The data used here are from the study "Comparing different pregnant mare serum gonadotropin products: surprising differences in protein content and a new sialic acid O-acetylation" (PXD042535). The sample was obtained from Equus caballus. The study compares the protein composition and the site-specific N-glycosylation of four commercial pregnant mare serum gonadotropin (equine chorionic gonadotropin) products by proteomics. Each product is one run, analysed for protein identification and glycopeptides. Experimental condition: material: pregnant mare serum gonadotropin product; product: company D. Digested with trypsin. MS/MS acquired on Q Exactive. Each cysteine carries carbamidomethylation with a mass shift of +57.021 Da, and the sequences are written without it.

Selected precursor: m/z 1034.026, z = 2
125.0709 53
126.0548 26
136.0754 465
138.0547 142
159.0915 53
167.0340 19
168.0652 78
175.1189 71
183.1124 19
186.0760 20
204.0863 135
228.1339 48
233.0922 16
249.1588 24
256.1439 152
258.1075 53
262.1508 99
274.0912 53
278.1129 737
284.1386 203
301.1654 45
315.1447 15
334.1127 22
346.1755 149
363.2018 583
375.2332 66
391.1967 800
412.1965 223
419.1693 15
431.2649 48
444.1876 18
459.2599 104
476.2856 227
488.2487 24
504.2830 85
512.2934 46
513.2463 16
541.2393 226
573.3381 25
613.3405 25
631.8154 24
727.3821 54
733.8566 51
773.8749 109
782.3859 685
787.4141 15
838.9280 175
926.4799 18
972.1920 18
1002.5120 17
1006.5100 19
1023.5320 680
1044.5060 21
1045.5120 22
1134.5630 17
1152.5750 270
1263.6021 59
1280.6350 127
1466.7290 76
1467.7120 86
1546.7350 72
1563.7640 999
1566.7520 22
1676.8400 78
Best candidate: GGYILPWQEPAQNTHLSR [0.99]
Chemical formula: C93H139N27O27
Theoretical neutral mass: 2066.0334 Da
Explained intensity: 85%
Bond coverage: 14 of 17
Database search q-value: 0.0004
Protein match: Maltase-glucoamylase (MGAM, A0A3Q2LDB5)
Protein positions: 1741-1758
Taxon: Equus caballus
Peak assignments: imm. Y = 136.0754, imm. W = 159.0915, y1 = 175.1189, int(PW-CO) = 256.1439, int(QE) = 258.1075, y2 = 262.1508, b3 = 278.1129, int(PW) = 284.1386, int(WQ) = 315.1447, a4 = 363.2018, y3 = 375.2332, b4 = 391.1967, int(PWQ) = 412.1965, int(WQE) = 444.1876, a5 = 476.2856, b5 = 504.2830, y4 = 512.2934, int(PWQE) = 541.2393, y5 = 613.3405, y11-H2O^2+ = 631.8154, y6 = 727.3821, y12^2+ = 733.8566, y13-NH3^2+ = 773.8749, y13^2+ = 782.3859, b7 = 787.4141, y14^2+ = 838.9280, y8 = 926.4799, y9-NH3 = 1006.5100, y9 = 1023.5320, b9 = 1044.5060, b9 isotope = 1045.5120, y10-H2O = 1134.5630, y10 = 1152.5750, y11-NH3 = 1263.6021, y11 = 1280.6350, y13-NH3 = 1546.7350, y13 = 1563.7640, y14 = 1676.8400